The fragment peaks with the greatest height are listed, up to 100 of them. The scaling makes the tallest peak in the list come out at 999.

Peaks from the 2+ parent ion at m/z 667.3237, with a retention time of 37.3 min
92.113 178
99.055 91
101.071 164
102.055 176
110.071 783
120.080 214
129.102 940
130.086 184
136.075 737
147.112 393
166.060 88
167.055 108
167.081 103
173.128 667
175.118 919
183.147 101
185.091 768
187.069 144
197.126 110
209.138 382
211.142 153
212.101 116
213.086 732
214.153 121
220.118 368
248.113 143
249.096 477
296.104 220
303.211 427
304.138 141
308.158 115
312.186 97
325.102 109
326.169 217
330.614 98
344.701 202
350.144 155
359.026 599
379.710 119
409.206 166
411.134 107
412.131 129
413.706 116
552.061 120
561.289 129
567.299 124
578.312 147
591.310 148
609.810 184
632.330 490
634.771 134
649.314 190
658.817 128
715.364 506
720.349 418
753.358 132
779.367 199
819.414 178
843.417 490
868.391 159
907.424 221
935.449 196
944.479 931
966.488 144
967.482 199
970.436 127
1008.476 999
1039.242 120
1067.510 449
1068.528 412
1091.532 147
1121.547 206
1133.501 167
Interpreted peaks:
  175.118 y1
  303.211 y2
  561.289 y4
  632.330 y5
  779.367 y6
  907.424 y7
  1008.476 y8
  1121.547 y9
  609.810 y10²⁺
  213.086 b2
  326.169 b3
  944.479 y8-CH4SO
  308.158 b3-H2O
  409.206 b4-H2O
  185.091 a2
  658.817 p-NH3²⁺
  101.071 imm Q
  102.055 imm E
Ranking: {"DPLTQM[+15.9949]AEEKR": "99%"}
Modified residues: oxidation on M6
Theoretical neutral mass: 1332.6344 Da
Precursor mass error: -1.1 ppm
Share of listed intensity explained: 35%
Bonds covered: 9 of 10
Species: Mytilus edulis
Order taken from the database: none

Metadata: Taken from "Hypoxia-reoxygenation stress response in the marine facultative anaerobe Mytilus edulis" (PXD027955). Biological source: Mytilus edulis. Experimental condition: material: digestive gland mitochondria; extract: phosphoprotein enrichment; treatment: hypoxia-reoxygenation (10 min anoxia, 15 min reoxygenation). The sample was digested using trypsin. Note that the instrument was Q Exactive.